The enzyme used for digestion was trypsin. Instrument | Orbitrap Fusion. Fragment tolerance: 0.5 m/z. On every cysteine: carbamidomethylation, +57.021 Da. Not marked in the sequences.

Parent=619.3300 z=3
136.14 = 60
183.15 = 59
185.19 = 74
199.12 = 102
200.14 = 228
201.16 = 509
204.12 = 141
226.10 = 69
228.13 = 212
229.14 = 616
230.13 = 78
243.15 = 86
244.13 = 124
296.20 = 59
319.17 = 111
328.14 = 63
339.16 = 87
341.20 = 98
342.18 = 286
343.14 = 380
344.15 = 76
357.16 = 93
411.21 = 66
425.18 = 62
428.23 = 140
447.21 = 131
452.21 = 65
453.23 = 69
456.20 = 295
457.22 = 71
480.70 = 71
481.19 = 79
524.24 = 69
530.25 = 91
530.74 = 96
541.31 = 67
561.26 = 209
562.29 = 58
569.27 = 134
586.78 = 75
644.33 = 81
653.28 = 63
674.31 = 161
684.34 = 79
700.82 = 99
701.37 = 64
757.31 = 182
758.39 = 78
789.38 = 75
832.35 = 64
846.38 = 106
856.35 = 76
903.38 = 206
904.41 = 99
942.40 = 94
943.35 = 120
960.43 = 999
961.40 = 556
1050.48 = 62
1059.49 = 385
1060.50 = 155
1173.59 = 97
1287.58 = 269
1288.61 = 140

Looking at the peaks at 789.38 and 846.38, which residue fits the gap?
For a gap of 57.00, the match is glycine (G), with residue mass 57.02.

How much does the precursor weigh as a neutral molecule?
Neutral mass = 3 × (m/z − 1.00728) = 1854.968 Da.

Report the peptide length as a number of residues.
A total of 18 residues.

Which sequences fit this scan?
{"VENLIDLVGGGDINKDGK": 0.99}

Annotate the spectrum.
201.16 = a2; 204.12 = y2; 229.14 = b2; 319.17 = y3; 343.14 = b3; 428.23 = a4; 447.21 = y4; 452.21 = y9(2+); 456.20 = b4; 457.22 = b4 isotope; 481.19 = y10(2+); 530.74 = y11(2+); 541.31 = a5; 561.26 = y5; 562.29 = y5 isotope; 569.27 = b5; 586.78 = y12(2+); 644.33 = y13(2+); 674.31 = y6; 684.34 = b6; 700.82 = y14(2+); 757.31 = y15(2+); 789.38 = y7; 846.38 = y8; 903.38 = y9; 904.41 = y9 isotope; 942.40 = y10-H2O; 960.43 = y10; 961.40 = y10 isotope; 1050.48 = b11-NH3; 1059.49 = y11; 1060.50 = y11 isotope; 1287.58 = y13; 1288.61 = y13 isotope

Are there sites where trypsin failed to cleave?
1 found, after K15.